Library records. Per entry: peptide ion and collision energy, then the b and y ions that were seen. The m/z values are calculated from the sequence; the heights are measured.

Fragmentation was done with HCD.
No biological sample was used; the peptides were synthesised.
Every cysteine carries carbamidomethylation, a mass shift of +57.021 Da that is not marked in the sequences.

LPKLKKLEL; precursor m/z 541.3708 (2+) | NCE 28
132.102	16	y1
211.144	21	b2
436.302	25	y7++
452.323	5	b4
475.823	26	b8++
484.829	100	y8++
502.324	5	y4
630.419	11	y5
708.513	4	b6
743.503	13	y6
871.598	16	y7
968.650	9	y8

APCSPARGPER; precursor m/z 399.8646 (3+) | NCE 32
169.097	3	b2
175.119	10	y1
201.111	1	y3++
229.622	1	y4++
304.162	1	y2
307.672	1	y5++
329.128	1	b3
343.191	1	y6++
391.717	12	y7++
401.214	1	y3
416.160	1	b4
435.233	34	y8++
458.236	6	y4
513.213	1	b5
515.248	100	y9++
563.775	23	y10++
614.337	1	y5
685.374	1	y6
782.427	1	y7
869.459	1	y8

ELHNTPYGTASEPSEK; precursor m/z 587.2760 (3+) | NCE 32
147.113	7	y1
276.155	6	y2
346.672	12	b6++
363.187	9	y3
374.180	2	y7++
380.193	12	b3
424.703	2	y8++
456.714	6	b8++
460.240	100	y4
494.236	11	b4
507.238	5	b9++
583.272	2	y11++
589.283	11	y5
595.283	46	b5
676.315	75	y6
692.336	5	b6
747.352	47	y7
848.400	11	y8
855.400	10	b7
905.421	34	y9
912.421	11	b8
1013.469	3	b9
1068.484	6	y10

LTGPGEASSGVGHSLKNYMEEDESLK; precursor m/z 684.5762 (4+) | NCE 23
147.113	3	y1
215.139	26	b2
272.160	1	b3
476.271	2	y4
555.277	1	b6
574.938	1	y14+++
591.298	2	y5
672.655	3	b20+++
674.986	3	y18+++
675.836	12	b15++
693.316	2	y11++
703.997	7	y19+++
713.346	1	b8
720.341	3	y6
727.676	17	y20+++
754.011	1	b22+++
770.690	4	y21+++
789.697	11	y22+++
793.374	4	y13++
822.048	24	y23+++
841.055	100	y24+++
849.384	7	y7
861.904	2	y14++
874.738	21	y25+++
890.415	4	y15++
956.468	1	b11
968.459	3	y17++
980.424	3	y8
1011.975	3	y18++
1055.491	4	y19++
1091.010	6	y20++
1143.487	1	y9
1184.042	3	y22++
1257.530	1	y10
1498.709	1	y12

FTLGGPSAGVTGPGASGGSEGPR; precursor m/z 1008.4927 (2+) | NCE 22
175.119	1	y1
249.123	4	b2
272.172	6	y2
329.193	19	y3
362.207	1	b3
419.229	4	b4
458.236	12	y4
476.250	8	b5
545.268	5	y5
573.303	1	b6
602.289	6	y6
643.310	1	y15++
659.311	18	y7
660.335	11	b7
731.372	35	b8
746.343	35	y8
770.871	88	y18++
788.394	11	b9
799.382	57	y19++
817.380	6	y9
827.893	88	y20++
874.401	4	y10
884.435	82	y21++
887.462	43	b10
934.958	8	y22++
971.454	61	y11
988.510	36	b11
1028.476	88	y12
1045.531	20	b12
1129.523	100	y13
1142.584	1	b13
1199.605	3	b14
1228.592	15	y14
1270.643	13	b15
1285.613	88	y15
1356.650	15	y16
1357.675	11	b16
1414.696	2	b17
1443.682	5	y17
1471.718	2	b18
1540.735	15	y18
1558.750	2	b19
1597.756	6	y19
1654.778	7	y20
1687.792	5	b20

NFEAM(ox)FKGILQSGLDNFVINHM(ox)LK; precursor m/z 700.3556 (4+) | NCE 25
147.113	2	y1
260.197	1	y2
262.119	35	b2
386.213	2	y6++
391.161	16	b3
407.232	1	y3
435.747	2	y7++
462.198	2	b4
501.926	2	y13+++
509.281	1	y8++
527.755	4	b9++
544.291	3	y4
544.612	3	y14+++
566.303	4	y9++
582.307	6	y15+++
584.297	4	b10++
623.816	5	y10++
639.008	1	y17+++
648.326	4	b11++
658.334	6	y5
680.358	5	y11++
681.707	3	y18+++
691.842	17	b12++
708.869	15	y12++
730.729	7	y19+++
752.385	36	y13++
771.418	9	y6
779.741	15	y20+++
803.420	45	y21+++
816.414	20	y14++
834.409	4	b15++
846.435	100	y22+++
870.487	6	y7
872.956	13	y15++
891.430	2	b16++
895.457	7	y23+++
929.498	2	y16++
941.419	4	b8
958.009	8	y17++
964.964	2	b17++
1017.555	1	y8
1054.503	6	b9
1167.587	2	b10
1246.625	2	y10

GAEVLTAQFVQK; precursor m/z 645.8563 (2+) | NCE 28
129.066	27	b2
147.113	9	y1
258.108	64	b3
275.171	12	y2
357.177	39	b4
374.240	11	y3
411.229	1	y7++
467.771	2	y8++
470.261	14	b5
517.306	1	y9++
521.308	15	y4
571.309	6	b6
642.346	4	b7
649.367	17	y5
720.404	40	y6
770.404	2	b8
821.452	100	y7
934.536	78	y8
1016.541	2	b10
1033.604	18	y9
1162.647	2	y10

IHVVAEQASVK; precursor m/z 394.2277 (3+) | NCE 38
147.113	82	y1
246.181	17	y2
251.150	100	b2
325.187	3	b6++
333.213	20	y3
350.219	100	b3
404.250	24	y4
449.287	25	b4
520.324	15	b5
532.309	5	y5
649.367	3	b6
661.352	2	y6

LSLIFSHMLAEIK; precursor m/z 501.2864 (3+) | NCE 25
147.113	6	y1
201.123	29	b2
260.197	13	y2
314.207	8	b3
421.234	6	y7++
427.292	1	b4
460.277	3	y4
464.750	8	y8++
465.249	3	b8++
538.284	41	y9++
573.361	3	y5
574.360	2	b5
594.826	54	y10++
651.368	85	y11++
694.884	100	y12++
704.401	5	y6
841.460	6	y7
928.492	9	y8
929.491	5	b8
1075.560	11	y9
1188.645	1	y10

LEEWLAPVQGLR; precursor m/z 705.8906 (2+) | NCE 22
175.119	3	y1
243.134	14	b2
288.203	1	y2
335.206	1	y6++
345.224	5	y3
370.724	1	y7++
372.177	20	b3
473.283	3	y4
520.306	3	y9++
558.256	22	b4
572.352	1	y5
584.827	10	y10++
649.349	1	y11++
669.404	100	y6
671.340	34	b5
740.441	86	y7
742.377	35	b6
839.430	1	b7
853.525	33	y8
938.498	1	b8
1039.605	13	y9
1066.557	1	b9
1123.578	1	b10
1168.647	7	y10
1236.662	1	b11
1297.690	1	y11

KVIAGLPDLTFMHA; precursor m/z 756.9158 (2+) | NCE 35
227.114	100	y2
228.171	21	b2
341.255	22	b3
358.154	30	y3
412.292	15	b4
466.221	6	y8++
469.313	15	b5
504.808	1	b10++
505.223	21	y4
522.763	1	y9++
578.342	1	b11++
582.397	29	b6
606.270	15	y5
643.334	1	y12++
712.392	2	b13++
719.354	15	y6
794.477	4	b8
834.381	3	y7
907.561	2	b9
931.434	56	y8
1008.609	4	b10
1044.518	5	y9
1101.540	19	y10
1155.677	5	b11
1172.577	19	y11
1285.661	10	y12

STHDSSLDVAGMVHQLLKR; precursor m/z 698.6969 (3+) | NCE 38
175.119	100	y1
303.214	17	y2
326.146	17	b3
397.753	60	y6++
416.298	14	y3
422.178	10	b8++
441.173	25	b4
447.288	13	y7++
471.712	5	b9++
528.205	13	b5
529.382	42	y4
541.319	13	y9++
576.837	13	y10++
615.237	13	b6
626.371	18	y11++
657.441	75	y5
683.885	10	y12++
728.321	6	b7
740.427	5	y13++
794.500	99	y6
827.459	15	y15++
843.348	52	b8
884.972	7	y16++
893.568	42	y7
942.416	20	b9
1013.453	11	b10
1024.608	17	y8
1070.475	19	b11
1081.630	60	y9
1152.667	47	y10
1201.515	5	b12
1251.735	9	y11
1366.762	13	y12